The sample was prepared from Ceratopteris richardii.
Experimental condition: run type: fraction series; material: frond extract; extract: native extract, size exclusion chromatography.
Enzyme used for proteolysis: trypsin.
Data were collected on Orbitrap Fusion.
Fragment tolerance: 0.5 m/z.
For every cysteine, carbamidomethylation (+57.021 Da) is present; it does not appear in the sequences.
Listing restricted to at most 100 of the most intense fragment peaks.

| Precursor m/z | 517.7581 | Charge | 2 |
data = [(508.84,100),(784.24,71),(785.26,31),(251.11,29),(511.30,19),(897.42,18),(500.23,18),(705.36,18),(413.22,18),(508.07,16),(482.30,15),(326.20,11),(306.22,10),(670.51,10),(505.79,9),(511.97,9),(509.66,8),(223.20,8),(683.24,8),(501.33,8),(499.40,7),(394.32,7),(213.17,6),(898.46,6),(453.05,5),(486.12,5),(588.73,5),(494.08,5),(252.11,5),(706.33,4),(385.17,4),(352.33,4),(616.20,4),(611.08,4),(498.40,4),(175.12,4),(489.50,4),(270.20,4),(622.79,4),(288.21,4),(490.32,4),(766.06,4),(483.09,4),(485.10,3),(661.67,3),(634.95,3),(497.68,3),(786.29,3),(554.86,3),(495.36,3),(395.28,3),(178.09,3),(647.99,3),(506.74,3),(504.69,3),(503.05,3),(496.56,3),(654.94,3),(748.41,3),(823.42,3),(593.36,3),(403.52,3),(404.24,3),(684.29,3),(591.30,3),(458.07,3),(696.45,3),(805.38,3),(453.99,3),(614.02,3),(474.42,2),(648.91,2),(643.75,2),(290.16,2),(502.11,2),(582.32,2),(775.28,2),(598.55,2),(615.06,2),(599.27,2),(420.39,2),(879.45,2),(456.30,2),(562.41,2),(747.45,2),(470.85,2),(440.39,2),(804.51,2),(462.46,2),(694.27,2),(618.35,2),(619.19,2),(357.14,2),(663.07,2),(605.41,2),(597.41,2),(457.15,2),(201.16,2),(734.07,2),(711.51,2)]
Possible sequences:
1) HLTTEMFR 0.99
Elemental formula: C45H71N13O13S | Calculated mass: 1033.5015 Da | Precursor mass error: +0.1 ppm | Cleavages seen: 4 of 7 | Organism: Ceratopteris richardii | Order not shown by the fragments: T4-F7
Annotated peaks:
- 175.12: y1
- 251.11: b2
- 508.84: parent-18(2+)
- 683.24: y5
- 684.29: y5 M+1
- 784.24: y6
- 785.26: y6 M+1
- 897.42: y7
- 898.46: y7 M+1